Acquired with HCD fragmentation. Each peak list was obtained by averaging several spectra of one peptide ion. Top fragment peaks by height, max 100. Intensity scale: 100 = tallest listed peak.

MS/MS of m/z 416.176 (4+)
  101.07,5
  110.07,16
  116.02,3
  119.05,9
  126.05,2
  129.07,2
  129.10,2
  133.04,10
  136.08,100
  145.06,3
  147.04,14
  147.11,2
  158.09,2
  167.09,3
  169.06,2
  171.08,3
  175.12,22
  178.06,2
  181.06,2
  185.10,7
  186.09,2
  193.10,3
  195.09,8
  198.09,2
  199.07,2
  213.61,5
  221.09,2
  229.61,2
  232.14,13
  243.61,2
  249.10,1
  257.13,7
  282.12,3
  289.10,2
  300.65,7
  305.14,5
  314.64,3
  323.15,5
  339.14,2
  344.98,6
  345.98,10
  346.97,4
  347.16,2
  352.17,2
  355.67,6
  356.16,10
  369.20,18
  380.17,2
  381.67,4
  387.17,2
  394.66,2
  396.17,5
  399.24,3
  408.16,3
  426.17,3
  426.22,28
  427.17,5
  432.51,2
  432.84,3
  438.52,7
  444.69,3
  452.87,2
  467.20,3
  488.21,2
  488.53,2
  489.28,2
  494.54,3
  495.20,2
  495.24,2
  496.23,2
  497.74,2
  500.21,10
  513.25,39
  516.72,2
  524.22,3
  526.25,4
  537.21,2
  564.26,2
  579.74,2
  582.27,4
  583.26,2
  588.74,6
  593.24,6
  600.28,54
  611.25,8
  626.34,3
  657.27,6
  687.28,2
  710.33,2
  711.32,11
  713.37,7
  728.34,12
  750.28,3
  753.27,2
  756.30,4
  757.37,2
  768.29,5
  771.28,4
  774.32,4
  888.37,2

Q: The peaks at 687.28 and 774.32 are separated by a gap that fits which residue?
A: For a gap of 87.04, the match is serine (S), with residue mass 87.03.

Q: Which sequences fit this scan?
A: YGQHGSGSC[Carbamidomethyl]QSSGHGR (prob. 99%)

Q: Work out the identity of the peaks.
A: 175.12: y_1, 232.14: y_2, 369.20: y_3, 185.10: y_3²⁺, 426.22: y_4, 213.61: y_4²⁺, 513.25: y_5, 257.13: y_5²⁺, 600.28: y_6, 300.65: y_6²⁺, 728.34: y_7, 888.37: y_8, 444.69: y_8²⁺, 488.21: y_9²⁺, 516.72: y_10²⁺, 588.74: y_12²⁺, 657.27: y_13²⁺, 438.52: y_13³⁺, 500.21: y_15³⁺, 221.09: b_2, 243.61: b_4²⁺, 687.28: b_7, 774.32: b_8, 158.09: y_1-NH3, 352.17: y_3-NH3, 495.24: y_5-H2O, 496.23: y_5-NH3, 582.27: y_6-H2O, 583.26: y_6-NH3, 710.33: y_7-H2O, 711.32: y_7-NH3, 355.67: y_7-H2O²⁺, 356.16: y_7-NH3²⁺, 579.74: y_12-H2O²⁺, 756.30: b_8-H2O, 193.10: a_2, 145.06: internal-GS, 167.09: internal-HG-CO, 186.09: internal-GQ, 195.09: internal-HG, 282.12: internal-HGS, 289.10: internal-C[Carbamidomethyl]Q, 323.15: internal-GQH, 339.14: internal-HGSG, 380.17: internal-GQHG, 101.07: immonium Q, 110.07: immonium H, 133.04: immonium C(cam), 136.08: immonium Y

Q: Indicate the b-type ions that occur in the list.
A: b2, b4, b7 and b8.

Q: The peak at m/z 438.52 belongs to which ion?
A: The signal at m/z 438.52 corresponds to y_13³⁺, namely the last 13 residues (HGSGSCQSSGHGR), charge 3+.

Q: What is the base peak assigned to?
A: Assignment for m/z 136.08: immonium Y, i.e. the immonium ion of tyrosine.